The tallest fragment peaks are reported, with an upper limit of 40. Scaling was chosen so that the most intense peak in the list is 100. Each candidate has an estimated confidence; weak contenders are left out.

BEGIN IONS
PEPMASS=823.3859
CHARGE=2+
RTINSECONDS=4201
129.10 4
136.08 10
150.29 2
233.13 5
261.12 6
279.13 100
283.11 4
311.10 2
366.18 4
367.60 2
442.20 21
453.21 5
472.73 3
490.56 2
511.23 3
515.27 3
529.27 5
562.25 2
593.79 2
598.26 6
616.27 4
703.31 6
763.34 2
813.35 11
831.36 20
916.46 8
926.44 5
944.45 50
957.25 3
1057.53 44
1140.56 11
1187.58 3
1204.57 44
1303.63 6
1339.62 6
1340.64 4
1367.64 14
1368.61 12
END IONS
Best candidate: DLHSYSQLLM[+15.9949]YPY (very high)
Modified residues: oxidation on M10; Chemical formula: C76H108N16O23S; Monoisotopic mass: 1644.7494 Da; Precursor mass error: +4.8 ppm; Share of listed intensity explained: 86%; Bonds covered: 9 of 12; From protein: Carboxypeptidase A4 (CPA4, Q9UI42); Order not fixed by the main ion series: D1-H3, P12-Y13
What each peak is: 279.13 is y2, 442.20 is y3, 366.18 is b3, 453.21 is b4, 616.27 is b5, 703.31 is b6, 831.36 is b7, 944.45 is b8, 472.73 is b8 2+, 1057.53 is b9, 529.27 is b9 2+, 1204.57 is b10, 1367.64 is b11, 261.12 is y2-H2O, 598.26 is b5-H2O, 813.35 is b7-H2O, 926.44 is b8-H2O, 1140.56 is b10-CH4SO, 1303.63 is b11-CH4SO, 283.11 is internal-M[+15.9949]Y-CO, 311.10 is internal-M[+15.9949]Y, 136.08 is immonium Y

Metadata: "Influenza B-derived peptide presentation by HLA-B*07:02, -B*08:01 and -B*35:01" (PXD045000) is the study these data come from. The sample originates from Homo sapiens. Experimental condition: strain: C1R.B*07:02; material: B-lymphoblastoid cells; genotype: transfected with HLA-B*07:02; treatment: uninfected; extract: HLA class I peptides immunopurified with W6/32 antibody; fraction: pool 3. Data were acquired on peptides that had not been treated with a protease. The instrument in this experiment was Q Exactive.